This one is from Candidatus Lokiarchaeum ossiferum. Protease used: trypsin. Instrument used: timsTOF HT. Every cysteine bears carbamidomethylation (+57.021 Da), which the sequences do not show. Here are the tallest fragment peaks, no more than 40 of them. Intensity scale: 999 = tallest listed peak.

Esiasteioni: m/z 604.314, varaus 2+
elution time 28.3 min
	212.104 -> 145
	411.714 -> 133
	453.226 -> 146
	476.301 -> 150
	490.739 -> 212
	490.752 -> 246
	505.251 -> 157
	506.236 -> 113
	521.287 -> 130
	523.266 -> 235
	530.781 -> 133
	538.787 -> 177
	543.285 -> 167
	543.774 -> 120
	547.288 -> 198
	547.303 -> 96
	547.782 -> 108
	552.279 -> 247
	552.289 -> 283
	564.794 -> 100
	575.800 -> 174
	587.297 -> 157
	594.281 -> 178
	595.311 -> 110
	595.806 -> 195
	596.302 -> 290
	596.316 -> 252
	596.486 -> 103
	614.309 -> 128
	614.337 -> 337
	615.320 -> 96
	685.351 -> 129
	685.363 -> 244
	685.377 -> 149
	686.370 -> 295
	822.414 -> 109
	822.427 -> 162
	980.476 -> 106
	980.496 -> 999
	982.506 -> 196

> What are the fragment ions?
614.34 = y4, 685.36 = y5 +A, 822.43 = y6 +H, 411.71 = y6++, 980.50 = y8 +GT, 490.75 = y8++, 547.29 = y9++ +L, 523.27 = b5, 596.32 = y4-H2O, 453.23 = y7-H2O++, 538.79 = y9-NH3++, 505.25 = b5-H2O, 506.24 = b5-NH3, 595.31 = parent-H2O++, 595.81 = parent-NH3++

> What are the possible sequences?
1. NLGTHAYLYR: near certain

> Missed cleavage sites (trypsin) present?
No site was missed.

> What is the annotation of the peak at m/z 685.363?
The ion at m/z 685.363 is y5, corresponding to the last 5 residues (AYLYR), charge 1+.

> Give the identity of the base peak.
m/z: 980.496 | Ion: y8 | Description: the last 8 residues (GTHAYLYR), charge 1+

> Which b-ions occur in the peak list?
b5.